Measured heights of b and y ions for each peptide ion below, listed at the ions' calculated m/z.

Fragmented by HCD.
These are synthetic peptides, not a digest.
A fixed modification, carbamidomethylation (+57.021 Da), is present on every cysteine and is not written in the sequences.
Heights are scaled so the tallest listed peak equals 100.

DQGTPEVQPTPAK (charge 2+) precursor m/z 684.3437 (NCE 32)
147.113	3	y1
218.150	2	y2
244.093	51	b2
301.114	24	b3
315.203	25	y3
402.162	14	b4
416.250	2	y4
483.766	15	y9++
513.303	31	y5
534.290	1	y10++
641.362	4	y6
740.430	9	y7
869.473	4	y8
966.525	100	y9
1067.573	4	y10
1124.595	21	y11

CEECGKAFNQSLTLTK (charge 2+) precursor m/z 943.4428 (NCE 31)
147.113	28	y1
248.160	100	y2
290.081	97	b2
361.245	53	y3
419.123	72	b3
462.292	67	y4
575.376	13	y5
579.154	34	b4
636.175	12	b5
656.258	12	b11++
662.408	33	y6
734.385	34	y13++
763.324	9	b13++
764.270	15	b6
798.906	30	y14++
835.307	32	b7
904.510	37	y8
982.376	26	b8
1051.578	46	y9
1096.419	10	b9
1122.615	72	y10
1250.710	12	y11
1307.732	38	y12
1311.509	11	b11
1467.762	9	y13

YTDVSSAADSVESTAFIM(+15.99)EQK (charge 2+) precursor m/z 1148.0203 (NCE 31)
147.113	5	y1
265.118	23	b2
275.171	13	y2
380.145	100	b3
404.214	12	y3
479.214	21	b4
551.249	71	y4
566.246	16	b5
664.333	46	y5
724.315	9	b7
795.352	6	b8
811.402	39	y6
882.439	29	y7
983.487	21	y8
1070.519	39	y9
1199.561	42	y10
1298.630	20	y11
1385.662	23	y12
1500.689	22	y13
1571.726	21	y14
1642.763	7	y15
1729.795	8	y16
1816.827	15	y17

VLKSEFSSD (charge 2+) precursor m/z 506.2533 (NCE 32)
134.045	53	y1
213.160	27	b2
221.077	100	y2
308.109	11	y3
341.255	3	b3
352.703	2	b6++
396.219	2	b7++
428.287	7	b4
455.177	4	y4
557.329	7	b5
584.220	1	y5
671.252	2	y6
704.398	11	b6
791.430	11	b7
799.347	52	y7
878.462	2	b8
912.431	19	y8

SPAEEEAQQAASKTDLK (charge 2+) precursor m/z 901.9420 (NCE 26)
147.113	20	y1
256.129	20	b3
260.197	100	y2
385.172	40	b4
476.271	40	y4
514.214	40	b5
604.366	20	y5
643.257	40	b6
691.398	60	y6
714.294	40	b7
762.436	40	y7
772.347	40	b15++
774.381	20	y14++
809.900	20	y15++
833.473	60	y8
842.353	40	b8
858.426	40	y16++
961.531	40	y9
1089.590	40	y10
1160.627	40	y11
1289.670	40	y12
1418.712	20	y13
1543.687	60	b15

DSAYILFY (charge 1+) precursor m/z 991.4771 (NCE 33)
203.066	4	b2
274.103	67	b3
329.150	16	y2
437.167	100	b4
550.251	37	b5
663.335	5	b6

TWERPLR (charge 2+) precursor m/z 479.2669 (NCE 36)
175.119	100	y1
271.182	50	y4++
288.134	47	b2
335.703	7	y5++
385.256	51	y3
428.743	20	y6++
541.357	7	y4
573.278	17	b4
670.399	9	y5
783.415	15	b6

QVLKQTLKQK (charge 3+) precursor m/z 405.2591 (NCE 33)
138.089	17	y2++
147.113	100	y1
228.134	12	b2
258.679	6	y4++
275.171	75	y2
309.203	12	y5++
341.218	10	b3
373.232	15	y6++
403.266	94	y3
437.279	69	y7++
469.313	12	b4
493.821	52	y8++
516.350	56	y4
617.398	77	y5
745.457	77	y6
873.552	12	y7

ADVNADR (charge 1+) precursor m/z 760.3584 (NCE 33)
175.119	50	y1
187.071	3	b2
286.140	5	b3
290.146	2	y2
361.183	4	y3
400.183	10	b4
471.220	6	b5
475.226	3	y4
574.294	100	y5
689.321	1	y6